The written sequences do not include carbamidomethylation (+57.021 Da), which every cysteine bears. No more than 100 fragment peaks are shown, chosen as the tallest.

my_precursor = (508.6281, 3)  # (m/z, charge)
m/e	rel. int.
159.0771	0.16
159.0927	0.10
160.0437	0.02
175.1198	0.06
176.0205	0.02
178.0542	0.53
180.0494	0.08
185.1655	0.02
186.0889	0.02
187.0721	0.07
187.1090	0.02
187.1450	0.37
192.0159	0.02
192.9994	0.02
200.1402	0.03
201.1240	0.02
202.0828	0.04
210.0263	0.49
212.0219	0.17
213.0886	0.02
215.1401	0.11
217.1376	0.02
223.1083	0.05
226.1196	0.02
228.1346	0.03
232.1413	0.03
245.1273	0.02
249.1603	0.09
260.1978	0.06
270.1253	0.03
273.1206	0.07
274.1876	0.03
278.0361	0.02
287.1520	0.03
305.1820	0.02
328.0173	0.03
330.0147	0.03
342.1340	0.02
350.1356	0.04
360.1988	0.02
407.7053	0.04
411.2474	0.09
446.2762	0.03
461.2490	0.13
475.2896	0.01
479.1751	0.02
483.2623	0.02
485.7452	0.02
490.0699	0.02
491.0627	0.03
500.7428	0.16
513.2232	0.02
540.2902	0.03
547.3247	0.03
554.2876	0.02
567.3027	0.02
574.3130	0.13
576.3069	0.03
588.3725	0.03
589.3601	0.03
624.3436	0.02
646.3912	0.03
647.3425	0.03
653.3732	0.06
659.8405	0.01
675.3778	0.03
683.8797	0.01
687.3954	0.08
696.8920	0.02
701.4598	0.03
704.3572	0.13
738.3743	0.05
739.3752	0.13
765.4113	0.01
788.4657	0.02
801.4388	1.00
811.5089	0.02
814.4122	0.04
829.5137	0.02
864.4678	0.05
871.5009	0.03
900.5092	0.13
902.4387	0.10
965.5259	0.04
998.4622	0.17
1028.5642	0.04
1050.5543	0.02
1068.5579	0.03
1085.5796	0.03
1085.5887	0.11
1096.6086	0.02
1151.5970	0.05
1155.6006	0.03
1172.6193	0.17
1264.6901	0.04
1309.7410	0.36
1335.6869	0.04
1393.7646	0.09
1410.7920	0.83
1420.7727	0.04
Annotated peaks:
* 260.1978 = y2 +LK
* 446.2762 = y3 +W
* 547.3247 = y4 +T
* 646.3912 = y5 +V
* 871.5009 = y7 +PQ
* 1096.6086 = y9 +PQ
* 1309.7410 = y11 +GR
* 1410.7920 = y12 +T
* 215.1401 = b2 +IT
* 653.3732 = b6
* 1264.6901 = b11
* 540.2902 = y9-NH3^2+
* 1393.7646 = y12-NH3
* 696.8920 = y12-H2O^2+
* 187.1450 = a2
* 159.0927 = imm W
Likeliest peptide: ITGRPQPQVTWLK
Posterior probability: 0.99
Elemental formula: C70H114N20O18
Precursor error: +0.3 ppm
Bond coverage: 8 of 12
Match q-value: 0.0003
Protein match: Myosin light chain kinase, smooth muscle (MYLK, Q15746)
Taxon: Homo sapiens
Observed mass: 1522.862 Da
Order taken from the database: G3-R4, P5-Q6, P7-Q8, L12-K13

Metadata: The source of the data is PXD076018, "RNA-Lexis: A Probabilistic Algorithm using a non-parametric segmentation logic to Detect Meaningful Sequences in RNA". Taxonomy: Homo sapiens. Protein digestion was performed with trypsin. Instrument = Orbitrap Exploris 480. These are deconvoluted peaks, so an ion of higher charge, the precursor included, can appear at its 1+ m/z.